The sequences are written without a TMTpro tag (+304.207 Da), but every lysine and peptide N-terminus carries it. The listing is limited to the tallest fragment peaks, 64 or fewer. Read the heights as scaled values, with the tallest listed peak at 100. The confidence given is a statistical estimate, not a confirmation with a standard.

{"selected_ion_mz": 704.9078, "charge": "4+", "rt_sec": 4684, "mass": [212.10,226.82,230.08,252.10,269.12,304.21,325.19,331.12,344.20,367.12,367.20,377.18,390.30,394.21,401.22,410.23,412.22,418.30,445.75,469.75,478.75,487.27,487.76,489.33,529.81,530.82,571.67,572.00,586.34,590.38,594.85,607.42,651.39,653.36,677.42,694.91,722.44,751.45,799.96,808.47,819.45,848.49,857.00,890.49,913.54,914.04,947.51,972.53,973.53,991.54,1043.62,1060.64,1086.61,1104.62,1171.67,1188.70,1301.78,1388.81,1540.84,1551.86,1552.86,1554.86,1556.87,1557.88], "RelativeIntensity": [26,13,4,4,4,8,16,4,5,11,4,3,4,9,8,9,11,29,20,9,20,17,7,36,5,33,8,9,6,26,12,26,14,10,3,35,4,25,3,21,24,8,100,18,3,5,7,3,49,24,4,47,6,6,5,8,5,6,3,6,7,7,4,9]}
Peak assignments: y2 +KR at 607.42, y2++ at 304.21, y3 +D at 722.44, y7 at 1060.64, y7++ at 530.82, y8 +Q at 1188.70, y8++ at 594.85, y9 +L at 1301.78, y9++ at 651.39, y10 +S at 1388.81, y10++ at 694.91, y11++ +L at 751.45, y12++ +N at 808.47, y13++ +P at 857.00, y13+++ at 571.67, y14++ +I at 913.54, b1 +I at 418.30, b2 +A at 489.33, b3 +T at 590.38, b5 +DN at 819.45, b6 +A at 890.49, b7 +T at 991.54, b8 +I at 1104.62, y7-NH3 at 1043.62, y8-NH3 at 1171.67, y8-NH3++ at 586.34, y12-NH3++ at 799.96, y13-NH3++ at 848.49, b7-H2O at 973.53, b8-H2O at 1086.61, a1 at 390.30, internal PN at 212.10, internal DN at 230.08, internal IPN at 325.19, internal TDN at 331.12, internal PNLS at 412.22, internal PNLSLQ at 653.36, y13+++ isotope at 572.00, y14++ isotope at 914.04
Proposed sequence: IATDNATIPNLSLQPLGADKR
Certainty: very strong
Formula: C111[13C]14H212N30[15N]4O38
Share of listed intensity explained: 78%
Cleavages seen: 15 of 20
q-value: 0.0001
Protein match: Cytochrome c domain-containing protein (Bd1159, Q6MNS8)
Species: Bdellovibrio bacteriovorus
Stretches of unproven order: D4-N5, P15-A18, K20-R21

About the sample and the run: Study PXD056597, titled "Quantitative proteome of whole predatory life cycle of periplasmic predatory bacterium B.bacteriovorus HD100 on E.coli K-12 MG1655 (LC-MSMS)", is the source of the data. Species: Bdellovibrio bacteriovorus HD100. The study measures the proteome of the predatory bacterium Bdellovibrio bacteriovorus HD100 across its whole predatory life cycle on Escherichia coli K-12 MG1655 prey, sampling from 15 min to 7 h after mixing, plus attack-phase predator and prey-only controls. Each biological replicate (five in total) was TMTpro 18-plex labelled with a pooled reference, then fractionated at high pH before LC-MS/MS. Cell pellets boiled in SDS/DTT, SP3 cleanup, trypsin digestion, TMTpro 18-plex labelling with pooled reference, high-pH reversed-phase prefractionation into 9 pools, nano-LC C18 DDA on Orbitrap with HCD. Sample details: strain: HD100 and K-12 MG1655; material: cell pellet; genotype: wild type; medium: Ca/HEPES buffer. Protein digestion was performed with trypsin. The experiment used Orbitrap Fusion Lumos as its mass spectrometer.